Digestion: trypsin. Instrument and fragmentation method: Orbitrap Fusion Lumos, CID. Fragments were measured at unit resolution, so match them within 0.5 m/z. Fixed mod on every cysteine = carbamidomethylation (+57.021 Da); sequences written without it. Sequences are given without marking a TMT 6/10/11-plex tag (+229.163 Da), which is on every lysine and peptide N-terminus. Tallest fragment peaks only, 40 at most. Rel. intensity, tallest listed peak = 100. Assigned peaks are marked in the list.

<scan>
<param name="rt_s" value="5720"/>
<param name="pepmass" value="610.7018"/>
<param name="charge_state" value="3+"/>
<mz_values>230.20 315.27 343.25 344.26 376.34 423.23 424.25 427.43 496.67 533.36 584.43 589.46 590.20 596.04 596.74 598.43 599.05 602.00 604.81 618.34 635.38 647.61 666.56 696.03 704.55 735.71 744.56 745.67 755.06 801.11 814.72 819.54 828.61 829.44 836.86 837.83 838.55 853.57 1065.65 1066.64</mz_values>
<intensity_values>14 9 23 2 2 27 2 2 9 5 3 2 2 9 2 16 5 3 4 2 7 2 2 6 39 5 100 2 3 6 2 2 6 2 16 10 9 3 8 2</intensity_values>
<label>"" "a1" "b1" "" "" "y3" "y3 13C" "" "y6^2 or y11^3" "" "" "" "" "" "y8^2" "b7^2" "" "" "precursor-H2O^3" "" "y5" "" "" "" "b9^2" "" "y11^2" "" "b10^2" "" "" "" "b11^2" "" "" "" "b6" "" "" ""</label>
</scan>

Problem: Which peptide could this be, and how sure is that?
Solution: LPPTSLKPDTFR
Assignment confidence: secure, 99%

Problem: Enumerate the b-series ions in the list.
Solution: b1, b6, b7, b9, b10 and b11.

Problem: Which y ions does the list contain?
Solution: y3, y5, y8 and y11.